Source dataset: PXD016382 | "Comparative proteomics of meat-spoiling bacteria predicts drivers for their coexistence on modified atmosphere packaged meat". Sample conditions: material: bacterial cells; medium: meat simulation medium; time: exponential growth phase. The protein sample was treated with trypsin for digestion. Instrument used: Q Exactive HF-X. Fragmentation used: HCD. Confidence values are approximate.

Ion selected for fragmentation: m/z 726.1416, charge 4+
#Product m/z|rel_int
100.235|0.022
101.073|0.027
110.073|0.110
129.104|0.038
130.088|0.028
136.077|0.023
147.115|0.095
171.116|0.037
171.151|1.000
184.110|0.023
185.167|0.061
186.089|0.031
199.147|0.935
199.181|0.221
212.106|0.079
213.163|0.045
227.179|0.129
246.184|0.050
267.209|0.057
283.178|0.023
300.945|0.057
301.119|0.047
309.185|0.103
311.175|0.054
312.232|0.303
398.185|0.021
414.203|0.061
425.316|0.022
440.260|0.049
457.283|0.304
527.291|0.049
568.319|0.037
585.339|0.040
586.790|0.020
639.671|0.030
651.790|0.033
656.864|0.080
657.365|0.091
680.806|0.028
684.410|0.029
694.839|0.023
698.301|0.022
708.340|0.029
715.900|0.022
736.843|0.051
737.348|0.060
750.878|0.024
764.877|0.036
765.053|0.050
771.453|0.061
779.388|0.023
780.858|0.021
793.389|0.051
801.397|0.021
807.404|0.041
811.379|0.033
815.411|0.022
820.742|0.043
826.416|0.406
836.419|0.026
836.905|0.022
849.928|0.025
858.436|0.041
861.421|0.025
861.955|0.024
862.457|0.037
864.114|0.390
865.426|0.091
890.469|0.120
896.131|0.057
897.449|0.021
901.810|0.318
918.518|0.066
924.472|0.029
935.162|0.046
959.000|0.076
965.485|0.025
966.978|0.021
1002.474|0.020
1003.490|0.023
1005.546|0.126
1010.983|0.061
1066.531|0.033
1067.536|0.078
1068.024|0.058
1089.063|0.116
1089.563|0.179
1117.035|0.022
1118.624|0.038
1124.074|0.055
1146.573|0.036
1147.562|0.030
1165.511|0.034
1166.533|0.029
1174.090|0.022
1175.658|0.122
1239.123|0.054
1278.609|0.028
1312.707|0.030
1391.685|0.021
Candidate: VVILGQDPYHGPNQAHGLSFSVQPNVK
Match probability: 0.99
Other possibilities: none in contention
Monoisotopic mass: 2900.4933 Da
Precursor mass error: +15.1 ppm
Matched intensity: 77%
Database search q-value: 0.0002
Species: Carnobacterium maltaromaticum
Precursor neutral mass: 2900.537 Da
Residues the ladder does not order: P8-Y9, P12-A15, P24-N25
Peaks accounted for: 101.073 immonium Q | 110.073 immonium H | 129.104 y1-H2O | 130.088 y1-NH3 | 136.077 immonium Y | 147.115 y1 | 171.116 internal LG | 171.151 a2 | 184.110 internal PN-CO | 185.167 internal VI-CO | 186.089 internal GQ | 199.147 b2 | 199.181 internal IL-CO | 212.106 internal PN | 213.163 internal VI | 227.179 internal IL | 246.184 y2 | 301.119 internal GQD | 311.175 internal PNV | 312.232 b3 | 398.185 internal PYH | 414.203 internal LGQD | 425.316 b4 | 440.260 y4-NH3 | 457.283 y4 | 568.319 y5-NH3 | 585.339 y5 | 639.671 y18^3 | 656.864 y12^2 | 657.365 y12^2 isotope | 684.410 y6 | 771.453 y7 | 807.404 y22^3 | 826.416 y23^3 | 861.955 y16^2 | 862.457 y16^2 isotope | 864.114 y24^3 | 890.469 y17^2 | 901.810 y25^3 | 918.518 y8 | 959.000 y18^2 | 1005.546 y9 | 1089.063 y20^2 | 1089.563 y20^2 isotope | 1118.624 y10 | 1146.573 y21^2 | 1175.658 y11 | 1239.123 y23^2 | 1312.707 y12